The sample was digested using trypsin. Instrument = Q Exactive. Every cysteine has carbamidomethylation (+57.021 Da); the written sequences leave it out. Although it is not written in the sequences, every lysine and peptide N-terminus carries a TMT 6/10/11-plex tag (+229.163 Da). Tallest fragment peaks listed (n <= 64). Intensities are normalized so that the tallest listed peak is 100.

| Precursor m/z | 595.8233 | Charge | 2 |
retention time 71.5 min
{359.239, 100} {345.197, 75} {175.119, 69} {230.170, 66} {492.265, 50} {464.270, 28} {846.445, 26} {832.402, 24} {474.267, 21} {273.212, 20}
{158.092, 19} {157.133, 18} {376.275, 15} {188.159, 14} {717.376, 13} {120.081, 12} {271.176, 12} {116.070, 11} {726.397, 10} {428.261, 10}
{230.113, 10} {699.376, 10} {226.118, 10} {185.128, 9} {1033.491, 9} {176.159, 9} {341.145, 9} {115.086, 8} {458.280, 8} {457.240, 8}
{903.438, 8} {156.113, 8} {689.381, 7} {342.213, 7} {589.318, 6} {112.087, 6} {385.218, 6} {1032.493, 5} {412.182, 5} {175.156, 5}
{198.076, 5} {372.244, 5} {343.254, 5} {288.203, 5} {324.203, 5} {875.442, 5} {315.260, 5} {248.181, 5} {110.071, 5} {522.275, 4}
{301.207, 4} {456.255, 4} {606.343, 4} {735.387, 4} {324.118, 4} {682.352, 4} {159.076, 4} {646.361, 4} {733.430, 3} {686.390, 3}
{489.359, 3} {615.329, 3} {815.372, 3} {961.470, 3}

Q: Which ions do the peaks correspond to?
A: 175.119 -> y(1) | 288.203 -> y(2) | 359.239 -> y(3) | 474.267 -> y(4) | 699.376 -> y(6) | 846.445 -> y(7) | 345.197 -> b(1) | 492.265 -> b(2) | 589.318 -> b(3) | 717.376 -> b(4) | 832.402 -> b(5) | 903.438 -> b(6) | 158.092 -> y(1)-17 | 271.176 -> y(2)-17 | 342.213 -> y(3)-17 | 456.255 -> y(4)-18 | 457.240 -> y(4)-17 | 682.352 -> y(6)-17 | 815.372 -> b(5)-17 | 464.270 -> a(2) | 689.381 -> a(4) | 875.442 -> a(6) | 157.133 -> int. AI-28 | 185.128 -> int. AI | 226.118 -> int. PQ | 341.145 -> int. PQN[Deamidated] | 412.182 -> int. PQN[Deamidated]A | 112.087 -> Imm-R-17 | 120.081 -> Imm-F | 230.170 -> tag ion

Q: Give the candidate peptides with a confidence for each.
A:
  DFPQN[Deamidated]AIR (0.99)

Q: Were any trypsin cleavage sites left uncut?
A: No, none.